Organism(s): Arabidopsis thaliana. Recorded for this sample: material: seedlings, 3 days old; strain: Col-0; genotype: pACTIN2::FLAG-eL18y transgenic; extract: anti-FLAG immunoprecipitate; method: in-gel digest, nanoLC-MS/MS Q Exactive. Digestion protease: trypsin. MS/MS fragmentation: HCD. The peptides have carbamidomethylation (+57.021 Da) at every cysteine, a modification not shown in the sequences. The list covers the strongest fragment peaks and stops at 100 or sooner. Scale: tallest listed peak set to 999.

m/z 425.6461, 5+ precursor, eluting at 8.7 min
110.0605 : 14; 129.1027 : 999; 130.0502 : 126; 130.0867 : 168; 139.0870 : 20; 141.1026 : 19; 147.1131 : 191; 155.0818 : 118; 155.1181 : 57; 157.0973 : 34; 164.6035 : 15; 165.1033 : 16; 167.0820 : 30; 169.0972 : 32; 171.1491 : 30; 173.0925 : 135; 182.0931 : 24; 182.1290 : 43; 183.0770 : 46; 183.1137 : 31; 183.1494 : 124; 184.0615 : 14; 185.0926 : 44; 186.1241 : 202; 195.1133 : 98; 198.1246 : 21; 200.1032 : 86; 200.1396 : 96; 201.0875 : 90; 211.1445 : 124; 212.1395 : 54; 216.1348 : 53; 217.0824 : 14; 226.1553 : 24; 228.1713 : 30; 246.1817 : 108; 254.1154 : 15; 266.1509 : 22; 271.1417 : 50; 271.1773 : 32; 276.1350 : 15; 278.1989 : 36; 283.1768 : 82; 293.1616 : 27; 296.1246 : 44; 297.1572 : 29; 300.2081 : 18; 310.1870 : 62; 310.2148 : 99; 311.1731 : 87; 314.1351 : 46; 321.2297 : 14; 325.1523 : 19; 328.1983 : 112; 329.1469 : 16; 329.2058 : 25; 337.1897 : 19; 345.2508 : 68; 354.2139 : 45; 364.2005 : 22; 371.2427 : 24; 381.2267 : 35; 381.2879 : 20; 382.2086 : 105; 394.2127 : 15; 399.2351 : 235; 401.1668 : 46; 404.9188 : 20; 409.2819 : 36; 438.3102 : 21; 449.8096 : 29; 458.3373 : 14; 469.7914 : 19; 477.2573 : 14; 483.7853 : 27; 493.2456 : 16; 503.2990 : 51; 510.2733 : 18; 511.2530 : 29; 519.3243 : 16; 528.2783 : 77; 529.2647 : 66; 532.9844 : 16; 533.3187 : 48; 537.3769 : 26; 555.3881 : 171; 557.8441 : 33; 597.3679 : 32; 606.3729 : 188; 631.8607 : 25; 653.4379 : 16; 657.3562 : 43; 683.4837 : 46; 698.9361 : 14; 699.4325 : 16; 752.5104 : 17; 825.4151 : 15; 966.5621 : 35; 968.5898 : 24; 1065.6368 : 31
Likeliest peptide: KAQAEAEGKPSESKKPIVVK (confident)
Molecular formula: C93H162N26O30
Calculated mass: 2123.1950 Da
Mass error: -0.4 ppm
Neutral mass: 2123.194 Da
Order not shown by the fragments: K1-A2, A6-E7, G8-K9, S11-E12, S13-K14
Identified fragments: 129.10 y1-H2O, 399.24 b4, 147.11 y1, 606.37 y11 2+, 555.39 y5, 130.09 y1-NH3, 328.20 b3, 246.18 y2, 382.21 b4-NH3, 310.21 internal PIV, 200.14 b2, 311.17 b3-NH3, 283.18 internal GKP, 528.28 b5, 345.25 y3, 529.26 internal PSESK, 310.19 b3-H2O, 271.14 internal AQA, 683.48 y6, 314.14 internal PSE, 401.17 internal AEAE, 296.12 internal PSE-H2O, 657.36 internal PSESKK, 182.13 b2-H2O, 278.20 y5 2+, 409.28 internal PIVV, 381.23 b4-H2O, 557.84 y10 2+, 597.37 y11-H2O 2+, 183.11 b2-NH3, 228.17 y2-H2O, 449.81 y8 2+, 511.25 b5-NH3, 371.24 a4, 438.31 internal KPIV, 510.27 b5-H2O, 300.21 y8 3+, 329.15 internal QAE, 532.98 y15 3+, 699.43 y13 2+ isotope, 164.60 b3 2+, 698.94 y13 2+, 458.34 y4